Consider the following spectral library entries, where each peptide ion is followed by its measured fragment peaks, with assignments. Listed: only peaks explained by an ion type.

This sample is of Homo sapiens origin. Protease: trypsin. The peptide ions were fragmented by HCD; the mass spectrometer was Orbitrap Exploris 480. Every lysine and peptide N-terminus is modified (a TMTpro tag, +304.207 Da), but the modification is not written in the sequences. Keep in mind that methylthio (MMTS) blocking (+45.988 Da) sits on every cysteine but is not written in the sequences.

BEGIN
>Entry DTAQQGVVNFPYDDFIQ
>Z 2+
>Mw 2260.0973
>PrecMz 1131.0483
<mz>120.081</mz><i>46</i> = imm. F
<mz>147.077</mz><i>54</i> = y1
<mz>376.151</mz><i>71</i> = internal-PYD
<mz>420.242</mz><i>29</i> = b1
<mz>491.177</mz><i>100</i> = internal-PYDD
<mz>521.289</mz><i>50</i> = b2
<mz>592.326</mz><i>68</i> = b3
<mz>720.386</mz><i>68</i> = b4
<mz>848.443</mz><i>56</i> = b5
<mz>905.468</mz><i>83</i> = b6
<mz>976.540</mz><i>50</i> = a7
<mz>1004.535</mz><i>80</i> = b7
END
ID confidence: near certain, 99%

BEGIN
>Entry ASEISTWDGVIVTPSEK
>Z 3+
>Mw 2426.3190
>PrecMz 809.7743
<mz>159.092</mz><i>88</i> = imm. W
<mz>171.077</mz><i>6</i> = internal-ST-H2O
<mz>185.092</mz><i>8</i> = internal-PS
<mz>185.165</mz><i>10</i> = internal-VI-CO
<mz>189.087</mz><i>7</i> = internal-ST
<mz>201.124</mz><i>9</i> = internal-IS
<mz>213.160</mz><i>9</i> = internal-VI
<mz>260.140</mz><i>6</i> = internal-TW-CO
<mz>288.134</mz><i>9</i> = internal-TW
<mz>302.114</mz><i>13</i> = internal-WD
<mz>305.215</mz><i>14</i> = intact tag
<mz>348.257</mz><i>6</i> = a1
<mz>359.135</mz><i>14</i> = internal-WDG
<mz>376.252</mz><i>26</i> = b1
<mz>382.728</mz><i>10</i> = y4++
<mz>403.161</mz><i>12</i> = internal-TWD
<mz>451.319</mz><i>28</i> = y1
<mz>463.283</mz><i>8</i> = b2
<mz>580.363</mz><i>14</i> = y2
<mz>592.326</mz><i>65</i> = b3
<mz>667.395</mz><i>29</i> = y3
<mz>677.418</mz><i>6</i> = a4
<mz>705.410</mz><i>59</i> = b4
<mz>764.447</mz><i>100</i> = y4
<mz>774.431</mz><i>23</i> = b5-H2O
<mz>792.443</mz><i>45</i> = b5
<mz>847.486</mz><i>7</i> = y5-H2O
<mz>865.494</mz><i>35</i> = y5
<mz>875.477</mz><i>51</i> = b6-H2O
<mz>893.491</mz><i>51</i> = b6
<mz>964.565</mz><i>9</i> = y6
<mz>1194.591</mz><i>7</i> = b8
<mz>1251.622</mz><i>26</i> = b9
END
ID confidence: near certain, 99%